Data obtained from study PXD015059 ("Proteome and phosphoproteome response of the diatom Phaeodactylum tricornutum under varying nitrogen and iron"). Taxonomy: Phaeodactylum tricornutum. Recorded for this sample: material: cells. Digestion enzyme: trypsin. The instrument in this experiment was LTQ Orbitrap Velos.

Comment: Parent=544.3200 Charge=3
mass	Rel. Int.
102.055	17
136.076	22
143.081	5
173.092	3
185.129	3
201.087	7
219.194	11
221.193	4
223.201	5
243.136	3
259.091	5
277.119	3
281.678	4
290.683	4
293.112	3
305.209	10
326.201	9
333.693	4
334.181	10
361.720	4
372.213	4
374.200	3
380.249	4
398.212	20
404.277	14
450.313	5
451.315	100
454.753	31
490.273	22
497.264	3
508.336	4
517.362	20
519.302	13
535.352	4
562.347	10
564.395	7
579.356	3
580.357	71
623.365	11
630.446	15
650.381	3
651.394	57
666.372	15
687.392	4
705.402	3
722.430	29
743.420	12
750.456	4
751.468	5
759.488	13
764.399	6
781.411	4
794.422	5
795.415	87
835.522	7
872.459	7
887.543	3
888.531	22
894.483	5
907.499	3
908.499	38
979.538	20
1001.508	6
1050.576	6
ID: [+304.2054]-VLIEEYEK[+304.2054] 99%
Molecular formula: C61[13C]14H123N15[15N]2O22; Mass error: -3.5 ppm; Matched intensity: 40%; Backbone bonds with an ion: 7 of 7; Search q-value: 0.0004; Protein match: SAP domain-containing protein (PTTT1_LOCUS26516, A0A8J9T4U2); Residues: 511-518; Protein's organism: Phaeodactylum tricornutum; Precursor neutral mass: 1629.938 Da
Explained peaks: 102.055 [immonium E], 136.076 [immonium Y], 281.678 [y(2)-H2O²⁺], 290.683 [y(2)²⁺], 305.209 [tag ion], 372.213 [y(3)²⁺], 404.277 [b(1)], 451.315 [y(1)], 517.362 [b(2)], 562.347 [y(2)-H2O], 580.357 [y(2)], 630.446 [b(3)], 743.420 [y(3)], 759.488 [b(4)], 872.459 [y(4)], 888.531 [b(5)], 1001.508 [y(5)]